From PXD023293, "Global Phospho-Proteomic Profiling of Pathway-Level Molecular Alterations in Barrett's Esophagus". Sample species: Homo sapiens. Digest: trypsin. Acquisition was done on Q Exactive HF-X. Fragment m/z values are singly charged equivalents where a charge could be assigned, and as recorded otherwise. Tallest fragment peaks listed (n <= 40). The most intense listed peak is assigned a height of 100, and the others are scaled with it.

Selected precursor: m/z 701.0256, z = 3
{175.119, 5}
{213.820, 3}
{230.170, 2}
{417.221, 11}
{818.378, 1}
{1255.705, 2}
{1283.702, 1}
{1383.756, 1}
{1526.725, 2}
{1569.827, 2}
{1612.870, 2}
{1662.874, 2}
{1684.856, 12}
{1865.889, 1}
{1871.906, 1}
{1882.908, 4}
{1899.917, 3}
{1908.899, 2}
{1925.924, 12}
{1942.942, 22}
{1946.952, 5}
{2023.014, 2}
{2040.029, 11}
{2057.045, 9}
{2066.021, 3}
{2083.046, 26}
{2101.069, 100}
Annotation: 175.119 [y1] | 230.170 [intact tag] | 417.221 [y3] | 818.378 [y7] | 1255.705 [a7] | 1283.702 [b7] | 1569.827 [b10] | 1684.856 [b11] | 2101.069 [p]
Hits:
* [TMT6plex]-TSK[TMT6plex]QTQEATNDQNR with a sodium ion in place of a proton (+21.982 Da); the site is not settled	weak